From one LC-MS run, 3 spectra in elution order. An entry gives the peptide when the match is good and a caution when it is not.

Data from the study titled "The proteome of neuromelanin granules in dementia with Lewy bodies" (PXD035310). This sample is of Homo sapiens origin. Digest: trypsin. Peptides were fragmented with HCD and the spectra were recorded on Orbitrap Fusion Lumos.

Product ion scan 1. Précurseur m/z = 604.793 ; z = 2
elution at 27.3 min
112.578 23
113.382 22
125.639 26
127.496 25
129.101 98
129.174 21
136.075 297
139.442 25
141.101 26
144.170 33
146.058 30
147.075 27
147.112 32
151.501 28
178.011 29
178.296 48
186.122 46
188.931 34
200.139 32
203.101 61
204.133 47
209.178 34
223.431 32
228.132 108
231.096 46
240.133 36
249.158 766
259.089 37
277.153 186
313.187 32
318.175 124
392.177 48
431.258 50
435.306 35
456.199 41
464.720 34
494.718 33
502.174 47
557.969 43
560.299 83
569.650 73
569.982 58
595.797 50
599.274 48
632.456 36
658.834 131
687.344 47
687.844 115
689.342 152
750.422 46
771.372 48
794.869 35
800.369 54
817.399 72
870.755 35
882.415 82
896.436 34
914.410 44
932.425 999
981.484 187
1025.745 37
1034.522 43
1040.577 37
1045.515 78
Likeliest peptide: unidentified
Observed mass: 1207.571 Da

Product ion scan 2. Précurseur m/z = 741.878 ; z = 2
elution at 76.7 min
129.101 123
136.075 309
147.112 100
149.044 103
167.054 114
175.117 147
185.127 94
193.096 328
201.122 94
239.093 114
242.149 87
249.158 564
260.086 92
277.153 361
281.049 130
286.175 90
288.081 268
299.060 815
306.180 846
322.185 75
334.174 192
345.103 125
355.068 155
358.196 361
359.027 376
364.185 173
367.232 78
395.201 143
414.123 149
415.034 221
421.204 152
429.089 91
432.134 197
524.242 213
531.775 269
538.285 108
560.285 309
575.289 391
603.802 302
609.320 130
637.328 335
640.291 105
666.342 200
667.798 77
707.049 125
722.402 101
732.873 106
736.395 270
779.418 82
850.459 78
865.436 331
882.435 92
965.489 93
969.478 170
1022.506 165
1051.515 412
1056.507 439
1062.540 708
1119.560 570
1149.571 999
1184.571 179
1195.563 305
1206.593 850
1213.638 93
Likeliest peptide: (cam)-YISPDQLADLYK
Confidence in the match: low, 40%
Alternative assignments: YISPD(cam)QLADLYK [very low, 30%]
Observed mass: 1481.741 Da
Fragment annotation (best match):
  129.10 y1-H2O
  136.08 immonium Y
  147.11 y1
  193.10 a1
  306.18 a2
  334.17 b2
  421.20 b3
  531.78 y9 2+
  538.29 y4
  575.29 y10 2+
  609.32 y5
  640.29 int. PDQLAD
  722.40 y6
  732.87 parent-H2O 2+
  850.46 y7
  965.49 y8
  1062.54 y9
  1149.57 y10

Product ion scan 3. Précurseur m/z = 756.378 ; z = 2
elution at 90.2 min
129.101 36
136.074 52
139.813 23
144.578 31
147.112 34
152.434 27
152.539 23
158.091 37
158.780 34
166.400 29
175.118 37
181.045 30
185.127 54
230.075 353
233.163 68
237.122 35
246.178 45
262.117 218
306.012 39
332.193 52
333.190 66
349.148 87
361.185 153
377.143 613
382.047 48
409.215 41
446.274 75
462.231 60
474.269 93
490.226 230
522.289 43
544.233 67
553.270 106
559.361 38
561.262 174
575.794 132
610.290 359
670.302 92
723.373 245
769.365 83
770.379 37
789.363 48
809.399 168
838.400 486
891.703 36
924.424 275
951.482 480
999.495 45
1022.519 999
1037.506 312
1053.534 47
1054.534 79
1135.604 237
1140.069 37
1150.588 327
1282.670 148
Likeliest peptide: (cam)-GDFIALDLGGSSFR
Confidence in the match: moderate, 70%
Observed mass: 1510.741 Da
Fragment annotation:
  158.09 y1-NH3
  175.12 y1
  185.13 int. IA
  230.08 b2
  332.19 int. FIA
  349.15 a3
  377.14 b3
  409.22 y3
  462.23 a4
  490.23 b4
  553.27 y5
  561.26 b5
  610.29 y6
  723.37 y7
  838.40 y8
  951.48 y9
  1022.52 y10
  1135.60 y11
  1282.67 y12